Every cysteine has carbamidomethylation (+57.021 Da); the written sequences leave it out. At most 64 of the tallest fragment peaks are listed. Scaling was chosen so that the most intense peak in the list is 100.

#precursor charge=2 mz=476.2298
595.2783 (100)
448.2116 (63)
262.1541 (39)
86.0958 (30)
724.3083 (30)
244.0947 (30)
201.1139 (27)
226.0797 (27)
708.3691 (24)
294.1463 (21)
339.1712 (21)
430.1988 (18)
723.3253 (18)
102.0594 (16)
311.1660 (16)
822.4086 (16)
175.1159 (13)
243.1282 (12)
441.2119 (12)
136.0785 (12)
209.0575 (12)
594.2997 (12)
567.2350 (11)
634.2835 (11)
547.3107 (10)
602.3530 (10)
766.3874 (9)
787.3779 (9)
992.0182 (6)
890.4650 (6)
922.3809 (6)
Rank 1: ENIFGESR
Reliability: 0.99
Monoisotopic mass: 950.4458 Da
Mass error: -0.7 ppm
Bonds covered: 6 of 7
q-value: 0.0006
Protein: Protein kinase C delta type (PRKCD, Q05655)
Species: Homo sapiens
Order not fixed by the main ion series: G5-E6
Identified fragments: 595.2783: y(5) | 448.2116: y(4) | 262.1541: y(2) | 86.0958: L/I immonium | 244.0947: b(2) | 226.0797: b(2)-H2O | 708.3691: y(6) | 339.1712: b(3)-H2O | 430.1988: y(4)-H2O | 822.4086: y(7) | 175.1159: y(1)

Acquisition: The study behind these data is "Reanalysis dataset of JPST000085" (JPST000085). In terms of species, the sample is from Homo sapiens. Experimental condition: strain: 585A1 induced pluripotent stem cell line; material: cells. Digest: trypsin. What were the spectra measured on? TripleTOF 5600.